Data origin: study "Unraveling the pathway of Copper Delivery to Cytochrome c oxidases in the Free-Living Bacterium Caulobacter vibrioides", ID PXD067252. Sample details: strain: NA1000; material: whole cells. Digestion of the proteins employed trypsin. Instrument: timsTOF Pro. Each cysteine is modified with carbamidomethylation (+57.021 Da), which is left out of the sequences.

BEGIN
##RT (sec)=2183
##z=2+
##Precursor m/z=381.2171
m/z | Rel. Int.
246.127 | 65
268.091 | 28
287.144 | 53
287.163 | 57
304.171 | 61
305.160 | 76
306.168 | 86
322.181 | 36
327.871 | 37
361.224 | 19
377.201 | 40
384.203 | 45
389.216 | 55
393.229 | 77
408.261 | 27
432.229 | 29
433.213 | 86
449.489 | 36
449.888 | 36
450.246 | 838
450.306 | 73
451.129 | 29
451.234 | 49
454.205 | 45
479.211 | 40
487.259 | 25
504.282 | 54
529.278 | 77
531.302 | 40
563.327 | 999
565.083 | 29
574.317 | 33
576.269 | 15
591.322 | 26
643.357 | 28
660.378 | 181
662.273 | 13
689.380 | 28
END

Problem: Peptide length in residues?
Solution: It contains 7 residues.

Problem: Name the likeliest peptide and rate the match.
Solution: TPLGAFR (99%)

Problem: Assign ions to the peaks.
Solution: [(305.160, "y2-NH3+"), (322.181, "y2+"), (389.216, "int LGAF"), (393.229, "y3+"), (433.213, "y4-NH3+"), (450.246, "y4+"), (563.327, "y5+"), (643.357, "y6-NH3+"), (660.378, "y6+")]